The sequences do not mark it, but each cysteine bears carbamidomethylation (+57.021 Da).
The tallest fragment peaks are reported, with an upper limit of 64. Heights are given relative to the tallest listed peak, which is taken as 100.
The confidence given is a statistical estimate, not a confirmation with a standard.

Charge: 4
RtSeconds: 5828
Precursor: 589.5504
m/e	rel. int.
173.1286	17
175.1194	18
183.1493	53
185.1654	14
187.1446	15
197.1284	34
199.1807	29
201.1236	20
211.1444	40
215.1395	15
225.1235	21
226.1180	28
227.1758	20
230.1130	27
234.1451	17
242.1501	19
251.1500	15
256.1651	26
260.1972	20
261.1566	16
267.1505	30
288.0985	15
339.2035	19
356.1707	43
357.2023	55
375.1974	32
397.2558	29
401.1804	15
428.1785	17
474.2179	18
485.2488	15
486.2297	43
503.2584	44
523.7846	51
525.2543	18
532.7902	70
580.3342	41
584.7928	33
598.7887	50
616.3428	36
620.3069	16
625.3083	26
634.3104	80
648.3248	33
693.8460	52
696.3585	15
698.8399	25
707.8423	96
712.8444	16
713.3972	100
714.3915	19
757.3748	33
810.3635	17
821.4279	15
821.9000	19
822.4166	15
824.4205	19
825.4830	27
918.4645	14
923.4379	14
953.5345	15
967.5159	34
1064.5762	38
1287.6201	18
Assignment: FAHGEEELRPTFVEPLQNNK [99%]
Molecular formula: C105H159N29O33
Calculated mass: 2354.1655 Da
Precursor mass error: +3.0 ppm
Matched intensity: 38%
Cleavages seen: 9 of 19
From protein: CCCH-type zinc finger protein oma-1 (oma-1, G5EC86)
Protein positions: 135-154
Precursor neutral mass: 2354.172 Da
Residues the ladder does not order: F1-H3, G4-T11, N19-K20
Interpreted peaks: y2 = 261.1566 | y3 = 375.1974 | y4 = 503.2584 | y5 = 616.3428 | y6 = 713.3972 | y6²⁺ = 357.2023 | b3 = 356.1707 | b11²⁺ = 634.3104 | b12²⁺ = 707.8423 | b13²⁺ = 757.3748 | b14²⁺ = 821.9000 | y4-H2O = 485.2488 | y4-NH3 = 486.2297 | y7-H2O = 824.4205 | b11-H2O²⁺ = 625.3083 | b12-H2O²⁺ = 698.8399 | b16-NH3²⁺ = 918.4645 | int(PLQ) = 339.2035

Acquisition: Species listed for the study: Caenorhabditis elegans and Homo sapiens. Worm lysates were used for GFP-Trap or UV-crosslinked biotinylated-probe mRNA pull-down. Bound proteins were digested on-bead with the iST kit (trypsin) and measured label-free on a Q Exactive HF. The protein sample was treated with trypsin for digestion. Instrument: Q Exactive HF, HCD.